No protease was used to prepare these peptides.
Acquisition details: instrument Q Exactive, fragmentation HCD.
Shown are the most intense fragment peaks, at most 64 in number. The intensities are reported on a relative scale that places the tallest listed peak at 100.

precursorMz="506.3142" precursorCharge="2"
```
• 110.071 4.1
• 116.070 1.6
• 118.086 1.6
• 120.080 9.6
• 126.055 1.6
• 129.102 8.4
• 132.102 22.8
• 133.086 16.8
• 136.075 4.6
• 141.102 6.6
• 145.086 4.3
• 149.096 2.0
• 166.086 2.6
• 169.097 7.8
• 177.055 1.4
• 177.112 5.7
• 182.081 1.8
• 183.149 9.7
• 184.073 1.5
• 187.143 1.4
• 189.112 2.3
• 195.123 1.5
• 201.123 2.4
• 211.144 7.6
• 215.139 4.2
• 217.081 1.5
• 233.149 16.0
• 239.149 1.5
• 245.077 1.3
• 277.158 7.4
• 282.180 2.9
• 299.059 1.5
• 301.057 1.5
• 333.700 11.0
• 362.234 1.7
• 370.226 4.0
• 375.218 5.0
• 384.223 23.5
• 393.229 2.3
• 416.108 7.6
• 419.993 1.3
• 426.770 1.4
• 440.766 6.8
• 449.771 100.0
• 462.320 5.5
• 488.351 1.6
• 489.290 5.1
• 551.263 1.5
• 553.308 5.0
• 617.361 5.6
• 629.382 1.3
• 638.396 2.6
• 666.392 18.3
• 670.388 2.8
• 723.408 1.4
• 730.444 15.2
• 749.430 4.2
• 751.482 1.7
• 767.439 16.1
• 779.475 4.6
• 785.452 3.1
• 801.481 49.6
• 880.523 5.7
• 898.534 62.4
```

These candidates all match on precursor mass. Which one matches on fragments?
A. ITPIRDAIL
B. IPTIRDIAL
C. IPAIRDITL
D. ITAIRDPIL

Candidate C.

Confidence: firm
Peak labels:
- y1+, 132.10
- y2+, 233.15
- y5+, 617.36
- y6+, 730.44
- y7+, 801.48
- y8+, 898.53
- y8++, 449.77
- b2+, 211.14
- b3+, 282.18
- b6+, 666.39
- b6++, 333.70
- b7+, 779.48
- b8+, 880.52
- b8++, 440.77
- y2-H2O+, 215.14
- a2+, 183.15
- a6+, 638.40
- a7+, 751.48
- int. PA-CO, 141.10
- int. PA, 169.10
- int. PAIRD, 553.31